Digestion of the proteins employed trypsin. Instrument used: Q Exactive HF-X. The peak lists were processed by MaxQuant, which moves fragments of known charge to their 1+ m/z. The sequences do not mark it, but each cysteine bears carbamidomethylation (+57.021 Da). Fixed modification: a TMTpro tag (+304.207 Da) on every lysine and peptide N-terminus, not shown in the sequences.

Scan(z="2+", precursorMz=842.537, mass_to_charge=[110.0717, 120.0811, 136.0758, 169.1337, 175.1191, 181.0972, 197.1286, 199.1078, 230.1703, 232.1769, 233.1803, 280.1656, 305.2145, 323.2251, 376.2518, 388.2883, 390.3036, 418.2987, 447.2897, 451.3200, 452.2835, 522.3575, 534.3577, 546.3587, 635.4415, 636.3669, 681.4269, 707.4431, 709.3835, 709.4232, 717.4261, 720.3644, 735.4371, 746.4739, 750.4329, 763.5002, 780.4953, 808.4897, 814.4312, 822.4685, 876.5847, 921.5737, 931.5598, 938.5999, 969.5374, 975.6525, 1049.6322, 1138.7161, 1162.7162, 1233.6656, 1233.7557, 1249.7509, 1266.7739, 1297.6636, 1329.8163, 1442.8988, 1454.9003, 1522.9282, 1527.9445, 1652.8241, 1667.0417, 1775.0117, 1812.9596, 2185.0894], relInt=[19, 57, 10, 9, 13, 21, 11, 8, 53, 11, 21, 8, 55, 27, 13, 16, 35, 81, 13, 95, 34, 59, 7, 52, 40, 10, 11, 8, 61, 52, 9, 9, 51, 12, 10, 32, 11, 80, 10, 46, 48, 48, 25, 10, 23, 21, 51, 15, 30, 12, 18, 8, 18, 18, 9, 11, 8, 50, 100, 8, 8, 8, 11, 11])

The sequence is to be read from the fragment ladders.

Taking the precursor at m/z 842.537 with its charge of 2+, we get a neutral mass of 1683.059 Da.

Take water plus a proton (19.018) as the start and read the y series from the C-terminus:
y1 451.3200: +432.3022 = K(+304.21)
y2 522.3575: +71.0375 = A
y3 635.4415: +113.0840 = L/I
y4 763.5002: +128.0587 = Q
y5 876.5847: +113.0845 = L/I
y6 975.6525: +99.0678 = V
y7 1138.7161: +163.0636 = Y
y8 1266.7739: +128.0578 = Q
Gap from the last y ion to MH+: 417.29 = L/I with the terminal +304.21

b series, read from the N-terminus, starting from a proton (1.007):
b1 418.2987: +417.2914 = L/I with the terminal +304.21
b2 546.3587: +128.0600 = Q
b3 709.4232: +163.0645 = Y
b4 808.4897: +99.0665 = V
b5 921.5737: +113.0840 = L/I
b6 1049.6322: +128.0585 = Q
b7 1162.7162: +113.0840 = L/I
b8 1233.7557: +71.0395 = A
From the final b ion to the full peptide (MH+, water subtracted): 432.30 = K(+304.21)

Peptide match IQYVLQLAK; calc. mass 1683.058 Da. The ladders do not distinguish L from I.

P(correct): 0.99
Peaks accounted for: 136.0758: Y immonium, 305.2145: cleaved tag, 390.3036: a(1), 418.2987: b(1), 451.3200: y(1), 522.3575: y(2), 546.3587: b(2), 635.4415: y(3), 681.4269: a(3), 709.4232: b(3), 746.4739: y(4)-NH3, 763.5002: y(4), 780.4953: a(4), 808.4897: b(4), 876.5847: y(5), 921.5737: b(5), 975.6525: y(6), 1049.6322: b(6), 1138.7161: y(7), 1162.7162: b(7), 1233.7557: b(8), 1249.7509: y(8)-NH3, 1266.7739: y(8)